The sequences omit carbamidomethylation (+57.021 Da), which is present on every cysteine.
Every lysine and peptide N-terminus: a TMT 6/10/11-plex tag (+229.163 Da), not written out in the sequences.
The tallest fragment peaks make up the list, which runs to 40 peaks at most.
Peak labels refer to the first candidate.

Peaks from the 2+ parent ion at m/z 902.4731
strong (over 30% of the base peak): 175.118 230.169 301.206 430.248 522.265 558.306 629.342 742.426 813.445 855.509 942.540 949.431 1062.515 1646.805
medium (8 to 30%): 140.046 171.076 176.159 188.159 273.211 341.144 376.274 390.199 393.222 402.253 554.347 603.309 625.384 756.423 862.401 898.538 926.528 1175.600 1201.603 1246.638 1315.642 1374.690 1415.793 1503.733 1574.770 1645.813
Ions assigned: 175.118 is y1 | 230.169 is intact tag | 273.211 is a1 | 301.206 is b1 | 341.144 is internal-PQD | 393.222 is y3 | 402.253 is a2 | 430.248 is b2 | 522.265 is y4 | 558.306 is b3 | 629.342 is b4 | 742.426 is b5 | 855.509 is b6 | 862.401 is y7 | 942.540 is b7 | 949.431 is y8 | 1062.515 is y9 | 1175.600 is y10 | 1246.638 is y11 | 1374.690 is y12 | 1503.733 is y13
Matches:
- AEQAIISPQDEFAR [near certain, 99%]
Modifications: only the fixed ones
Elemental formula: C76[13C]4H127N20[15N]O26
Monoisotopic mass: 1802.9366 Da
Bonds covered: 10 of 13
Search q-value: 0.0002
Measured neutral mass: 1802.932 Da

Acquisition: The sample analysed here came from Nematostella vectensis. Experimental condition: material: decellularized mesoglea (extracellular matrix). Protein digestion was performed with trypsin. These spectra were measured on Q Exactive.